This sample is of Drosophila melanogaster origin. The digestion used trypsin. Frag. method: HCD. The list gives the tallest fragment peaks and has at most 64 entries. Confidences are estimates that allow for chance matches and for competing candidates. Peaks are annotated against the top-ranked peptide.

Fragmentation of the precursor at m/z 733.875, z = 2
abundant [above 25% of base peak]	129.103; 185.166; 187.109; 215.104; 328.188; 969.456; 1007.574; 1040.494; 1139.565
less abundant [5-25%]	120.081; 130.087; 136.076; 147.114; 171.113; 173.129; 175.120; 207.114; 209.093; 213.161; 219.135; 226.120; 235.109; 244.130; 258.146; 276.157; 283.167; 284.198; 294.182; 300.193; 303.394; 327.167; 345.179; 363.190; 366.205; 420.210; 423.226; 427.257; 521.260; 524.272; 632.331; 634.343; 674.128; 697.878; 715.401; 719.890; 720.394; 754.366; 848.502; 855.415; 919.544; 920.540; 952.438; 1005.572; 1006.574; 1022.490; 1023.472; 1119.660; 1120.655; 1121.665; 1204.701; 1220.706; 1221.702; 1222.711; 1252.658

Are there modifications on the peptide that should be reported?
No modification to report.

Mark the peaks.
Imm-F: 120.081
y1-18: 129.103
y1-17: 130.087
y1: 147.114
int(VA): 171.113
int(VL-28): 185.166
a2: 187.109
int(VL): 213.161
b2: 215.104
int(LVA): 284.198
y2: 294.182
a3: 300.193
b3: 328.188
y3: 423.226
b4: 427.257
y4: 524.272
y6: 754.366
y7: 855.415
y8-17: 952.438
y8: 969.456
y9-18: 1022.490
y9-17: 1023.472
y9: 1040.494
y10: 1139.565
y11: 1252.658

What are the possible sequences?
DVLVANTTETEFK
Probability correct: 0.99

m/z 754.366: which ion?
The peak at m/z 754.366 belongs to y6, i.e. the last 6 residues (TETEFK), charge 1+.